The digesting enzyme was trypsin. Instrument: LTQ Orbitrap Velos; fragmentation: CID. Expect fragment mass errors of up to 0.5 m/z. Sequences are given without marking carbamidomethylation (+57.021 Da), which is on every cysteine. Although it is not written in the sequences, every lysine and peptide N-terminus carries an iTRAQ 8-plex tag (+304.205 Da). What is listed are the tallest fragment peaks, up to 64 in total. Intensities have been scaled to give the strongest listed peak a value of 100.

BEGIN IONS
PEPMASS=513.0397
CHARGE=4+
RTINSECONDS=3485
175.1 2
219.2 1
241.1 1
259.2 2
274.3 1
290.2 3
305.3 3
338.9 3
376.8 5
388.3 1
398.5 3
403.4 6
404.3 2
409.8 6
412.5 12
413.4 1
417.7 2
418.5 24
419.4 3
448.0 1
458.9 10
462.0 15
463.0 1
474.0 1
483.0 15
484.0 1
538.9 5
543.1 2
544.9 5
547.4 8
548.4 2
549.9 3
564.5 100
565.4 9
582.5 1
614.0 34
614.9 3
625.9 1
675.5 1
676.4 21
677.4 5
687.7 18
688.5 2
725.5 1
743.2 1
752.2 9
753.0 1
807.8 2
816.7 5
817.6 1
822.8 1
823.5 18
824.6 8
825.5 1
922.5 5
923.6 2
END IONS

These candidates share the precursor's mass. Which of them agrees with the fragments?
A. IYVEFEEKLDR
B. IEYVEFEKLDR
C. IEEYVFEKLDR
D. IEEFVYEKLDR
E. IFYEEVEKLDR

D - IEEFVYEKLDR.

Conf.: 99%
Annotated peaks: y2 = 290.2 | y3 = 403.4 | y5^2 = 483.0 | y6^2 = 564.5 | y7^2 = 614.0 | y8^2 = 687.7 | y8^3 = 458.9 | y9^2 = 752.2 | y10^2 = 816.7 | b2 = 547.4 | b3 = 676.4 | b4 = 823.5 | b4^2 = 412.5 | b5 = 922.5 | b5^2 = 462.0 | b1 or y4^2 = 418.5 | y3+i = 404.3 | b2+i = 548.4 | b3+i = 677.4 | b4+i = 824.6 | b5+i = 923.6